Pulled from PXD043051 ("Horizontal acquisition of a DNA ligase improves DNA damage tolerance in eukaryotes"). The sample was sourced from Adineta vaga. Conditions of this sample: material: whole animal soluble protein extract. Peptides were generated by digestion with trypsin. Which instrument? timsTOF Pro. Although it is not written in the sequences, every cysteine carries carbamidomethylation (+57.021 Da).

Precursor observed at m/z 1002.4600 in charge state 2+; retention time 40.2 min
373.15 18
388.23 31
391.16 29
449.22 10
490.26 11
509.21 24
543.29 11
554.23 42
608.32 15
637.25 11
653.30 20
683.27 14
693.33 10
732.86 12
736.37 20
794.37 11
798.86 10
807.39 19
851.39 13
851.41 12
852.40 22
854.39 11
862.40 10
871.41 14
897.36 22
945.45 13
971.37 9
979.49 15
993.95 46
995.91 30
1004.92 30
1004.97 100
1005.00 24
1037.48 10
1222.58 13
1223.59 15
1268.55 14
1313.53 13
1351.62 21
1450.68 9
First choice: DFQYVEDQKDQGYNVR
Est. probability: 99%
Alternative assignments: none found
Modified residues: none | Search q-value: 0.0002 | Residues whose order the peaks leave open: D1-F2, G12-Y13, N14-R16
Fragment assignments:
373.15: b3-H2O
388.23: y3
391.16: b3
490.26: y8 2+
554.23: b4
608.32: y5
653.30: b5
736.37: y6
798.86: y13-NH3 2+
807.39: y13 2+
851.41: y7
862.40: y14-H2O 2+
871.41: y14 2+
897.36: b7
979.49: y8
993.95: prec-NH3 2+
1222.58: y10
1223.59: y10 M+1
1268.55: b10
1351.62: y11
1450.68: y12